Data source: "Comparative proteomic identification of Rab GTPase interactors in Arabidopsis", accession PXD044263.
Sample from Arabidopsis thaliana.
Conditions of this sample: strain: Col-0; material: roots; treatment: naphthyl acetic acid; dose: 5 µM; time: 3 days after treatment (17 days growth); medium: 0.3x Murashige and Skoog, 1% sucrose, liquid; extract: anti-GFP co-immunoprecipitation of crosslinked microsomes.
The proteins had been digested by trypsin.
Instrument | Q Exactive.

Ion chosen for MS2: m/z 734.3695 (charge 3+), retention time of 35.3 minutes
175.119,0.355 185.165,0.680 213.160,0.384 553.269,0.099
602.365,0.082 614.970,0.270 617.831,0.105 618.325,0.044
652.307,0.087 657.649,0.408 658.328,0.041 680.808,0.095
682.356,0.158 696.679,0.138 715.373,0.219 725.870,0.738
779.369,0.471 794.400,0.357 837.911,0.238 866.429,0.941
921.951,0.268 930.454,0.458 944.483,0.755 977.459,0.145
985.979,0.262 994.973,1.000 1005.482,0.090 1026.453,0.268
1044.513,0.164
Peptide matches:
* IVEQGSHSELVSRPEGAYSR [99%]
Formula: C93H149N29O33 | Calculated mass: 2200.0873 Da | Precursor mass error: -0.3 ppm | Matched intensity: 74% | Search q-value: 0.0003 | Measured neutral mass: 2200.087 Da
Peak identities: 994.973: y18^2, 866.429: y16^2, 725.870: y13^2, 185.165: a2, 779.369: y7, 930.454: y17^2, 213.160: b2, 794.400: y14^2, 175.119: y1, 921.951: y17-17^2, 985.979: y18-18^2, 837.911: y15^2, 1044.513: y19^2, 682.356: y12^2, 696.679: y19^3, 617.831: y11^2, 553.269: y5, 1005.482: y9-17